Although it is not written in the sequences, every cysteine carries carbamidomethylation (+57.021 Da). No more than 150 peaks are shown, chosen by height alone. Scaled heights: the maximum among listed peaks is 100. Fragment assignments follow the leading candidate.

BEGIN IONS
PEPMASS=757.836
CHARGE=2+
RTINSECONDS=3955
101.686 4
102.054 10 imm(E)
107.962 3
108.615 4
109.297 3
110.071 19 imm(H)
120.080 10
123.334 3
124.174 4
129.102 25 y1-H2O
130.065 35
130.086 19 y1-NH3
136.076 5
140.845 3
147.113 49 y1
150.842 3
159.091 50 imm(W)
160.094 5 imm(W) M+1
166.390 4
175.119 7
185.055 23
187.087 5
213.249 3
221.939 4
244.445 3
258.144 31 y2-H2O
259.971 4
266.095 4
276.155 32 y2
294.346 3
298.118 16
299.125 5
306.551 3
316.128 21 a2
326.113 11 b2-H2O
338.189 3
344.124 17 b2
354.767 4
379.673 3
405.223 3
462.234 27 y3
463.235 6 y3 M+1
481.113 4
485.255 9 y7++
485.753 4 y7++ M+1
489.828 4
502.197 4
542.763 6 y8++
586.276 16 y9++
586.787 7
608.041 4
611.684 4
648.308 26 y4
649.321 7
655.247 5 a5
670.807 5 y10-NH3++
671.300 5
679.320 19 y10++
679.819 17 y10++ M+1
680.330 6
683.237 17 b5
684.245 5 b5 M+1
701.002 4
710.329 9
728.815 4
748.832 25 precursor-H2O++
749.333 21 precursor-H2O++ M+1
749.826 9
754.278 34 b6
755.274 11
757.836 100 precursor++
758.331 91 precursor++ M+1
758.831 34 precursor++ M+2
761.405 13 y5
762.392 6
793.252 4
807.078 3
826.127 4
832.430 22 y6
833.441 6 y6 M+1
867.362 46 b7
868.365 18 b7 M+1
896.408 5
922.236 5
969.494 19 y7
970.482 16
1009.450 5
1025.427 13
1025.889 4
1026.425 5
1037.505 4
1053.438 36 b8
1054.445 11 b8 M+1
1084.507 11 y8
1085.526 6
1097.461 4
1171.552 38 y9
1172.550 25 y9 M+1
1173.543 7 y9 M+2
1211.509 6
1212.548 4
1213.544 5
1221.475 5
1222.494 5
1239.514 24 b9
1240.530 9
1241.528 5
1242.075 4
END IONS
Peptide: (+42.01)-DWSDHALWWEK
Certainty: almost certain, 99%
PTMs: acetylation on the N-terminus
Formula: C72H91N17O20
Share of listed intensity explained: 73%
Bond coverage: 10 of 10
From protein: Fermitin family homolog 2 (FERMT2, Q96AC1)
Order not shown by the fragments: none

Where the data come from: The material is from Homo sapiens. Digestion was done with trypsin. Fragmentation was carried out by HCD.